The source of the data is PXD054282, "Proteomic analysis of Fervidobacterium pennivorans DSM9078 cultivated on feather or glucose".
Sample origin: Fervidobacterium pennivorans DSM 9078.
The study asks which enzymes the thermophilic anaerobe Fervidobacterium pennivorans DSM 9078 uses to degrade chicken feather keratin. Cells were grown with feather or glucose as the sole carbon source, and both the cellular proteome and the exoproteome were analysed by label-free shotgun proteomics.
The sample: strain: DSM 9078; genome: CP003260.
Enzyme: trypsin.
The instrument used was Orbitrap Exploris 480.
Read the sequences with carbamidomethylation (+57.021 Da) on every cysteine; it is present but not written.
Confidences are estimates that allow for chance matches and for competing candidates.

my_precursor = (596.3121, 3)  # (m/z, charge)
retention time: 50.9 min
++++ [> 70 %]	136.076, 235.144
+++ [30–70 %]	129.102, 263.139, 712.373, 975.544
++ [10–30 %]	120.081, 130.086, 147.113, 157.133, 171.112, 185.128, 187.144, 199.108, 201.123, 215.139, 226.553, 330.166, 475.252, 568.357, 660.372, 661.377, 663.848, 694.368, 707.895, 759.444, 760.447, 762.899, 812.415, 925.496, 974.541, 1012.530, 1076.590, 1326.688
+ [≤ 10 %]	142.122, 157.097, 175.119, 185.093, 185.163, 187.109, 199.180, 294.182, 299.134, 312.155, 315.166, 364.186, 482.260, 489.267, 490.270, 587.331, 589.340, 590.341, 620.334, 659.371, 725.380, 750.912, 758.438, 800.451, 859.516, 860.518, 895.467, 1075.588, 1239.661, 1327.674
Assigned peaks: 147.113 y1+ +K; 294.182 y2+ +F; 482.260 y4+ +ST; 725.380 y6+ +KD; 812.415 y7+ +S; 925.496 y8+ +L; 1012.530 y9+ +S; 1239.661 y12+ +GGI; 620.334 y12++; 1326.688 y13+ +S; 663.848 y13++; 712.373 y14++ +P; 475.252 y14+++; 762.899 y15++ +T; 263.139 b2+ +YV; 364.186 b3+ +T; 129.102 y1-H2O+; 130.086 y1-NH3+; 235.144 a2+; 157.097 internal PS-CO; 171.112 internal GI; 185.093 internal PS; 199.108 internal TP; 201.123 internal VT; 299.134 internal PSGG; 315.166 internal SGGI; 120.081 immonium F; 136.076 immonium Y
Assignment: YVTPSGGISLSKDSTFK, confident, 99%
Mods: none
Molecular formula: C80H127N19O27
Calculated monoisotopic mass: 1785.9149 Da
Precursor mass error: -0.2 ppm
Protein match: Uncharacterized protein (Ferpe_0022, H9U9J2)
Protein positions: 509-525
Measured neutral mass: 1785.914 Da